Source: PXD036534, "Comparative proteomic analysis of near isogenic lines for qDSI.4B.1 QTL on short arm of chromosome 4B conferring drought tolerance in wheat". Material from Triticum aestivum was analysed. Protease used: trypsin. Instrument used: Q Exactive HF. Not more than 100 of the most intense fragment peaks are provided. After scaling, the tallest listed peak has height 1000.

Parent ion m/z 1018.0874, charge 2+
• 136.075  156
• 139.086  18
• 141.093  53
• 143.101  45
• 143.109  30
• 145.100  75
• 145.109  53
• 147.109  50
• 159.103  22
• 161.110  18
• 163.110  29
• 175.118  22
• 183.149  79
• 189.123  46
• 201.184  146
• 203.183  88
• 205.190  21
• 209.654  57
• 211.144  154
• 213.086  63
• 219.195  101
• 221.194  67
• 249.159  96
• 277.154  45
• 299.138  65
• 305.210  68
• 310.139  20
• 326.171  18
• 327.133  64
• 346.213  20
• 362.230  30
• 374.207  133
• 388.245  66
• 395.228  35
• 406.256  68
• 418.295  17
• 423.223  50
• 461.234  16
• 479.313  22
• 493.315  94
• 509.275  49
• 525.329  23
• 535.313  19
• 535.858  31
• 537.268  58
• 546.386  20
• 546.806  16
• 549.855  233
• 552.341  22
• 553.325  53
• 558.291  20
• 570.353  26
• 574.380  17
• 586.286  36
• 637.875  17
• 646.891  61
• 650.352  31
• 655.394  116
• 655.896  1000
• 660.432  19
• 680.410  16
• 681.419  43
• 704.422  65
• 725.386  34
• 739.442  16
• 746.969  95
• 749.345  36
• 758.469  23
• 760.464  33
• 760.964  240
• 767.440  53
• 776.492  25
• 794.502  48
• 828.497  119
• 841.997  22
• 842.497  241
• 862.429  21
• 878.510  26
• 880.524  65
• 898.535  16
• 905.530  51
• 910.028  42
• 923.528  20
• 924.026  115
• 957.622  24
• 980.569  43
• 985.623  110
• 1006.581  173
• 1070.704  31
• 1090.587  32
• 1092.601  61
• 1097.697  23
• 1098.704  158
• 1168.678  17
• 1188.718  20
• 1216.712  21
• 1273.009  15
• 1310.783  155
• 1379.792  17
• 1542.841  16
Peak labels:
189.123  y2
725.386  y6
406.256  b1
553.325  b2
985.623  b3
1098.704  b4
1310.783  b6
655.896  b6^2
704.422  b7^2
760.964  b8^2
842.497  b9^2
924.026  b10^2
980.569  b11^2
535.313  b2-18
646.891  b6-18^2
525.329  a2
957.622  a3
1070.704  a4
310.139  internal PDP
326.171  internal LPD
374.207  internal PLY
423.223  internal LPDP
537.268  internal PLYY
586.286  internal PDPLY
650.352  internal PLYYI
749.345  internal PDPLYY
758.469  internal K(itraq8)LPD
136.075  immonium Y
305.210  whole tag
Proposed peptides: {"(itraq8)-TFK(itraq8)LPDPLYYIG": "99%"}
Modified residues: an iTRAQ 8-plex tag on the N-terminus and an iTRAQ 8-plex tag on K3
Elemental formula: C85[13C]14H151N19[15N]2O24
Calculated monoisotopic mass: 2034.1651 Da
Mass error: -2.4 ppm
Cleavages seen: 10 of 11
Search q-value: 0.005
Protein match: Acid phosphatase (LOC123150066, A0A3B6U5R3)
Location: 269-280
Protein's organism: Triticum aestivum
Order not shown by the fragments: P5-D6